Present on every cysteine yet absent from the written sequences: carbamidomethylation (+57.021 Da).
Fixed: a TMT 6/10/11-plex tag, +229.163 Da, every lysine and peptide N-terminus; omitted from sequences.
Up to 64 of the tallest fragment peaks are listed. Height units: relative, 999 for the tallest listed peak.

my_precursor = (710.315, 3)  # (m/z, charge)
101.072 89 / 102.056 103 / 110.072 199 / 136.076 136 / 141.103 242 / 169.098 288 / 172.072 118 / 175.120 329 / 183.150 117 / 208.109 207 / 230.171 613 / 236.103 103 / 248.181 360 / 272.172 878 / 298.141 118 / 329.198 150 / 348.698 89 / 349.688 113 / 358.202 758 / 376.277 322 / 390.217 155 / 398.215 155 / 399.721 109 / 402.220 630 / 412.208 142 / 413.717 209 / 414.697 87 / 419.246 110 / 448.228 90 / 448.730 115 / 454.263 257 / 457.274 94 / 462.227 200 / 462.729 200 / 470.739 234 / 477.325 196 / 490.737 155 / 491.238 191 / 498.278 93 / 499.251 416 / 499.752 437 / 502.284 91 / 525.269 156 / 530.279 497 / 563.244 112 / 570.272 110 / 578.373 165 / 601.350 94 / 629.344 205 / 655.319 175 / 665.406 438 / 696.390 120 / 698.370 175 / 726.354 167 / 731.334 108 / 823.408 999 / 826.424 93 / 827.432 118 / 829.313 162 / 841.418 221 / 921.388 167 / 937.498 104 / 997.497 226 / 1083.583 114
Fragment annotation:
m/z 101.072: Q immonium
m/z 102.056: E immonium
m/z 175.120: y1
m/z 230.171: cleaved tag
m/z 272.172: y2
m/z 298.141: PAE internal
m/z 398.215: y4-H3PO4
m/z 402.220: b2
m/z 412.208: y8-H3PO4 2+
m/z 502.284: a3
m/z 530.279: b3
m/z 601.350: a4
m/z 629.344: b4
m/z 655.319: y6-H3PO4
m/z 698.370: b5-H3PO4
m/z 726.354: y7-H3PO4
m/z 823.408: y8-H3PO4
m/z 826.424: b6-H3PO4
m/z 921.388: y8
m/z 997.497: b8-H3PO4
Suggested sequence: GDQVS(+79.97)QNGLPAEQGS(+79.97)PR
Match confidence: 0.99
Close rivals: none close
Calculated monoisotopic mass: 2127.9190 Da; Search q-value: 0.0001; Protein: Spectrin beta chain, non-erythrocytic 1 (Sptbn1, Q62261); Location: 2123-2139; Taxon: Mus musculus; Measured neutral mass: 2127.923 Da

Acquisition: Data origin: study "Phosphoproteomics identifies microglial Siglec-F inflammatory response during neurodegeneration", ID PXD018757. The sample was taken from Mus musculus. The sample: method: TMT labelled, phosphopeptide enrichment, LC-MS/MS. The proteins were cleaved with trypsin. The experiment used HCD for fragmentation.